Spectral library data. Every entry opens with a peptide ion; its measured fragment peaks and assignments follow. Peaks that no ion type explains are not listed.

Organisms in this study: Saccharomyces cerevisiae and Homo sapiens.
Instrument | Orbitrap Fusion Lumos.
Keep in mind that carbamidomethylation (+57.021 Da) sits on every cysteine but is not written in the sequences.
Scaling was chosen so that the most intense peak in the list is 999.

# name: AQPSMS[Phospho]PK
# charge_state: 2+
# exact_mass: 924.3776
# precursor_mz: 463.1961
peak MZ Relative assignment
1 129.103 54 y1-H2O
2 147.113 16 y1
3 172.109 51 a2
4 183.077 379 b2-NH3
5 200.104 365 b2
6 226.156 36 y2-H2O
7 244.166 140 y2
8 313.188 37 y3-H3PO4
9 314.661 89 y6-H3PO4++
10 363.649 192 y6++
11 411.165 25 y3
12 444.229 92 y4-H3PO4
13 483.133 35 int(PSMS[Phospho])
14 531.261 101 y5-H3PO4
15 542.206 25 y4
16 628.314 999 y6-H3PO4
17 629.238 109 y5
18 708.280 62 y6-H2O
19 726.290 622 y6
20 837.323 28 y7-NH3
How sure: 99%